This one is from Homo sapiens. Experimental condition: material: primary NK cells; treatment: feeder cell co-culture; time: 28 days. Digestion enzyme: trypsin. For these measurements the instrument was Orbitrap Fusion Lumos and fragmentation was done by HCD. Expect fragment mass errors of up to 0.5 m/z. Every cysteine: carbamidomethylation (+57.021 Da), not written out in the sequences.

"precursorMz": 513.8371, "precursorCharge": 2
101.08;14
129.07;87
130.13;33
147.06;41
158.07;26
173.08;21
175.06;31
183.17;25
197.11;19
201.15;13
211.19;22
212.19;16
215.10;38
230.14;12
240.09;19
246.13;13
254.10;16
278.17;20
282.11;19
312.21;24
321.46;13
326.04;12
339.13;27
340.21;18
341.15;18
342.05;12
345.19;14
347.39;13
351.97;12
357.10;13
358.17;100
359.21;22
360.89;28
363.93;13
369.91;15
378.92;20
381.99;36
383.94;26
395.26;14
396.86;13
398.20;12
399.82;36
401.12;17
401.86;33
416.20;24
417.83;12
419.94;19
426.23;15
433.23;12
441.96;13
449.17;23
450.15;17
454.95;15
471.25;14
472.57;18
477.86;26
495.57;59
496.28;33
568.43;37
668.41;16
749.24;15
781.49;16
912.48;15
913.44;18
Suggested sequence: KLQQGILVK
Confidence: confident, 99%
Runners-up: n/a
Share of listed intensity explained: 13%; Bonds covered: 3 of 8; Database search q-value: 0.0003; Protein's organism: Homo sapiens; Observed mass: 1025.660 Da
Fragment annotation: 101.08 a1+, 129.07 y1-H2O+, 147.06 y1+, 246.13 y2+, 668.41 b6+, 781.49 b7+